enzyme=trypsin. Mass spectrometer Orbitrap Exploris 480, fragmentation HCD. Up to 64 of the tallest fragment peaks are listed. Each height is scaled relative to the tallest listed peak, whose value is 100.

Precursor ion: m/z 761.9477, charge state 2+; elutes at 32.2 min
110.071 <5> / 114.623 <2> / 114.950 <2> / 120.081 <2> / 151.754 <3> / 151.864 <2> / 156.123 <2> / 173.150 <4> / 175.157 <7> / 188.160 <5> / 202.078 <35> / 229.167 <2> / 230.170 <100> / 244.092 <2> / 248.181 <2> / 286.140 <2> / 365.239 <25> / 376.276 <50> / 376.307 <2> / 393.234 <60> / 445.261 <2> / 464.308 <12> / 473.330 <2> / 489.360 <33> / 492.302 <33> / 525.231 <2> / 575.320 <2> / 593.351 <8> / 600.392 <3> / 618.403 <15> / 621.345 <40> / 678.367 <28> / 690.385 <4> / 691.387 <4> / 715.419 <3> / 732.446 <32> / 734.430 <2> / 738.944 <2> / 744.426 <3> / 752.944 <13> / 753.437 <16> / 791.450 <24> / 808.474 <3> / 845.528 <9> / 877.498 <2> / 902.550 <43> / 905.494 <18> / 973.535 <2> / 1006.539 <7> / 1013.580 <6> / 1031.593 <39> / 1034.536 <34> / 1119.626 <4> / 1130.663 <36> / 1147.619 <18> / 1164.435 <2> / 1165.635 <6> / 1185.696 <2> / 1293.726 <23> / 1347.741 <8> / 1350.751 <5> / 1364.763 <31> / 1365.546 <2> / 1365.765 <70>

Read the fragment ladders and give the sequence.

The neutral mass of the precursor (m/z 761.9477, 2+) is 1521.881 Da.

y-ion ladder, read starting at the C-terminus, from H2O plus a proton (19.018):
y1 376.276: +357.258 = K(+229.16)
y2 489.360: +113.084 = L/I
y3 618.403: +129.043 = E
y4 732.446: +114.043 = N
y5 845.528: +113.082 = L/I
y6 902.550: +57.022 = G
y7 1031.593: +129.043 = E
y8 1130.663: +99.070 = V
Gap from the last y ion to MH+: 392.23 = Y with the terminal +229.16

b ions: N-terminus first, starting mass one proton (1.007):
b1 393.234: +392.227 = Y with the terminal +229.16
b2 492.302: +99.068 = V
b3 621.345: +129.043 = E
b4 678.367: +57.022 = G
b5 791.450: +113.083 = L/I
b6 905.494: +114.044 = N
b7 1034.536: +129.042 = E
b8 1147.619: +113.083 = L/I
Interval from the last b ion to the full peptide (MH+ less H2O): 357.26 = K(+229.16)

The peptide (+229.16)-YVEGINELK(+229.16) is the match, with a theoretical mass of 1521.881 Da. The ladders do not distinguish L from I.

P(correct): 0.99
What each peak is: y1 at 376.276 | y2 at 489.360 | y3 at 618.403 | y4 at 732.446 | y5 at 845.528 | y6 at 902.550 | y7 at 1031.593 | y8 at 1130.663 | b1 at 393.234 | b2 at 492.302 | b3 at 621.345 | b4 at 678.367 | b5 at 791.450 | b6 at 905.494 | b7 at 1034.536 | b8 at 1147.619 | y3-H2O at 600.392 | y4-NH3 at 715.419 | y7-H2O at 1013.580 | a1 at 365.239 | a2 at 464.308 | a3 at 593.351 | a6 at 877.498 | a7 at 1006.539 | a8 at 1119.626 | prec-H2O^2 at 752.944 | prec-NH3^2 at 753.437 | int NE at 244.092 | int VEG at 286.140 | whole tag at 230.170